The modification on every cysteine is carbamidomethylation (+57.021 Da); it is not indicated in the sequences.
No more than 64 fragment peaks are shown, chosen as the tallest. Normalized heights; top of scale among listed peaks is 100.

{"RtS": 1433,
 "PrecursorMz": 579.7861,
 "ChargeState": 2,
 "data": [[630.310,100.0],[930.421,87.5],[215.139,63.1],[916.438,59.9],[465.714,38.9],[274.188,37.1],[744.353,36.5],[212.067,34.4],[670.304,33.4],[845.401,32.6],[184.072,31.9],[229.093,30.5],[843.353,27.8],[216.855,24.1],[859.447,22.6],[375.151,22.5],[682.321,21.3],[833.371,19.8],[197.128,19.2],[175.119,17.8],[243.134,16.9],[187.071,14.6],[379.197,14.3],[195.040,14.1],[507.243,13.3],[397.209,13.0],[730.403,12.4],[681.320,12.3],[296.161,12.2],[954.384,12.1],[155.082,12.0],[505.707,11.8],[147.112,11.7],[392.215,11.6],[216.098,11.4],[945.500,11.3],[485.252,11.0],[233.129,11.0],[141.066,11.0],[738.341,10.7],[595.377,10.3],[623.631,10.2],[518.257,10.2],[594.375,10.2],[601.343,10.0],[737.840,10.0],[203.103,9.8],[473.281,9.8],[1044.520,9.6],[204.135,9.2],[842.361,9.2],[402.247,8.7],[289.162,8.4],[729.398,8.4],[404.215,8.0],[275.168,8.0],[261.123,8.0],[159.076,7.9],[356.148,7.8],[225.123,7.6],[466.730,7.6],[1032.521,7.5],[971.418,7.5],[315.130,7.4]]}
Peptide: EIATNPEEAGK (confidence 0.99)
Backbone bonds with an ion: 8 of 10 | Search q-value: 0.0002 | Source protein: Rho GTPase activating protein 25 (ARHGAP25, F6R1C7) | Species: Bos taurus
Fragment assignments: 147.112 (y1); 204.135 (y2); 215.139 (a2); 225.123 (b2-H2O); 243.134 (b2); 275.168 (y3); 296.161 (b3-H2O); 356.148 (PEE internal); 397.209 (b4-H2O); 404.215 (y4); 630.310 (y6); 744.353 (y7); 845.401 (y8); 916.438 (y9)
Probable co-eluting peptide: LGQEQQALNR (2+), giving 175.119 (y1); 289.162 (y2); 402.247 (y3); 473.281 (y4); 601.343 (y5); 729.398 (y6)

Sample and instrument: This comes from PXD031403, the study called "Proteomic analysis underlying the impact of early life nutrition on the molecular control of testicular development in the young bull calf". Taxon: Bos taurus. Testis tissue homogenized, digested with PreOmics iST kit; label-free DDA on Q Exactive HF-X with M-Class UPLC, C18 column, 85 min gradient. Conditions of this sample: material: testes parenchyma. Digestion of the proteins employed trypsin. Fragmentation | HCD.